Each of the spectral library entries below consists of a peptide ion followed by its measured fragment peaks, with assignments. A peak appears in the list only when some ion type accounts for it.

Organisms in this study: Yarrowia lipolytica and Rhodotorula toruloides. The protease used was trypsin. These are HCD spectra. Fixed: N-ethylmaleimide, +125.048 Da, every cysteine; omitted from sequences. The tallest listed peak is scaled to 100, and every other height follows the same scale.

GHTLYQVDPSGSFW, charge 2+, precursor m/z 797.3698
BEGIN PEAKS
120.080 [99] = Imm-F
159.091 [30] = Imm-W
195.088 [21] = b2
205.097 [100] = y1
296.136 [27] = b3
329.147 [14] = int PSGS
352.166 [74] = y2
391.208 [14] = b4-18
409.220 [20] = b4
572.283 [23] = b5
680.304 [47] = y6
700.343 [25] = b6
795.331 [15] = y7
799.410 [33] = b7
914.437 [50] = b8
END PEAKS
Confidence: near certain, 99%

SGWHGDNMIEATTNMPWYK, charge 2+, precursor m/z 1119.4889
BEGIN PEAKS
110.070 [24] = Imm-H
256.143 [10] = int PW-28
284.138 [22] = int PW
310.175 [28] = y2
440.203 [20] = a4
447.201 [12] = int PWY
468.199 [32] = b4
525.220 [13] = b5
593.308 [100] = y4
640.248 [15] = b6
724.346 [12] = y5
754.291 [12] = b7
885.329 [23] = b8
939.441 [14] = y7
954.423 [19] = y16(2+)
998.411 [24] = b9
1040.485 [16] = y8
1110.985 [64] = parent-17(2+)
1127.456 [21] = b10
1128.459 [22] = b10 iso1
1198.490 [13] = b11
1199.498 [17] = b11 iso1
1240.565 [21] = y10
1241.567 [26] = y10 iso1
1353.648 [14] = y11
1354.651 [18] = y11 iso1
1645.667 [21] = b15
1770.782 [10] = y15
END PEAKS
Confidence: near certain, 99%

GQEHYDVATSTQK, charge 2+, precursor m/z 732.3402
BEGIN PEAKS
110.070 [34] = Imm-H
129.101 [45] = y1-18
147.113 [27] = y1
186.087 [35] = b2
257.160 [20] = y2-18
258.145 [27] = y2-17
267.107 [20] = int EH
275.169 [23] = y2
376.219 [21] = y3
452.187 [46] = b4
575.280 [80] = y10(2+)
615.252 [42] = b5
635.326 [29] = y6
639.800 [33] = y11(2+)
723.337 [58] = parent-18(2+)
723.829 [59] = parent-17(2+)
730.283 [34] = b6
734.403 [29] = y7
801.348 [17] = a7
829.347 [51] = b7
849.428 [69] = y8
900.387 [44] = b8
983.416 [17] = b9-18
1012.492 [100] = y9
1149.548 [45] = y10
1171.496 [22] = b11-18
1278.609 [34] = y11
END PEAKS
Confidence: near certain, 99%

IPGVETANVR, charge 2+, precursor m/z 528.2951
BEGIN PEAKS
155.081 [5] = int PG
175.118 [2] = y1
183.148 [4] = a2
211.143 [3] = b2
254.149 [4] = int PGV
339.239 [2] = a4
367.233 [2] = b4
383.193 [2] = int PGVE
459.267 [3] = y4
462.744 [3] = y9-18(2+)
471.753 [100] = y9(2+)
560.314 [6] = y5
689.356 [16] = y6
788.424 [6] = y7
845.446 [27] = y8
942.497 [10] = y9
END PEAKS
Confidence: near certain, 99%

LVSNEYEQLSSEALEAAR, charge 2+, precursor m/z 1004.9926
BEGIN PEAKS
185.164 [19] = a2
213.159 [7] = b2
317.193 [15] = y3
331.124 [17] = int SNE
446.235 [17] = y4
543.276 [15] = b5
630.357 [12] = y6
759.400 [10] = y7
846.425 [30] = y8
933.461 [100] = y9
946.418 [9] = b8-17
963.448 [8] = b8
1046.544 [49] = y10
1157.584 [13] = y11-17
1174.603 [55] = y11
1303.642 [38] = y12
1466.710 [43] = y13
1595.740 [11] = y14
1796.852 [10] = y16
END PEAKS
Confidence: near certain, 99%